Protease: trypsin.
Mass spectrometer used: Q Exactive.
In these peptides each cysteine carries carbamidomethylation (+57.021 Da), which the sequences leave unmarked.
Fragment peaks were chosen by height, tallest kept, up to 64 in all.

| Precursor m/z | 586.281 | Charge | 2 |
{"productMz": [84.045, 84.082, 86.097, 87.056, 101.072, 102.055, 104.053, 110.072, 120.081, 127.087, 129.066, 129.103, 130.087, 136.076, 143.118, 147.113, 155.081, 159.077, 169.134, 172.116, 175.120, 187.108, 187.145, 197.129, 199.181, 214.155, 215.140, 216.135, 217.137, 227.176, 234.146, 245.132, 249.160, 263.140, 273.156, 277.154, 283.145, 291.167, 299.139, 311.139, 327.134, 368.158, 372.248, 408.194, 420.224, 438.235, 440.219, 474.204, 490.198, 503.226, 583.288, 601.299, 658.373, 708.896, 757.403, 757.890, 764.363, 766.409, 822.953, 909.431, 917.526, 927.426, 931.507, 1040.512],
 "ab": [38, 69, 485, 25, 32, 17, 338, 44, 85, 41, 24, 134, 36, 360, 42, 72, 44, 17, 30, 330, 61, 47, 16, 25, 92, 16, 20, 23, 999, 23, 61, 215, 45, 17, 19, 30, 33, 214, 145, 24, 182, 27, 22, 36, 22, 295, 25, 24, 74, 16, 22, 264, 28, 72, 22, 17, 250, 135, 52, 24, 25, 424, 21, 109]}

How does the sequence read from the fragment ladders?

Precursor m/z 586.281 at 2+ works out to 1170.547 Da neutral mass.

Take water plus a proton (19.018) as the start and read the y series from the C-terminus:
y1 147.113: +128.095 = K
y2 234.146: +87.033 = S
y3 291.167: +57.021 = G
y4 438.235: +147.068 = F
y5 601.299: +163.064 = Y
y6 764.363: +163.064 = Y
y7 927.426: +163.063 = Y
y8 1040.512: +113.086 = L/I
What remains between the final y ion and the whole peptide (MH+)? 131.04 = M

With a proton (1.007) as the starting point, the b ladder from the N-terminus reads:
b2 245.132: +244.125 = a gap, perhaps F + P, or L/I + M
b3 408.194: +163.062 = Y

Record: peptide MLYYYFGSK, matched; mass 1170.542 Da, calculated. The mass differences alone cannot distinguish L from I.

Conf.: 0.99
Assigned peaks: y1 147.113, y2 234.146, y3 291.167, y4 438.235, y5 601.299, y6 764.363, y7 927.426, y8 1040.512, b2 245.132, b3 408.194, y1-H2O 129.103, y1-NH3 130.087, y2-H2O 216.135, y3-H2O 273.156, y4-H2O 420.224, y5-H2O 583.288, a2 217.137, LY-CO internal 249.160, LY internal 277.154, YF-CO internal 283.145, YY-CO internal 299.139, YF internal 311.139, YY internal 327.134, YFG internal 368.158, LYY internal 440.219, YYF internal 474.204, YYY internal 490.198, Imm-K-NH3 84.082, Imm-L/I 86.097, Imm-M 104.053, Imm-F 120.081, Imm-Y 136.076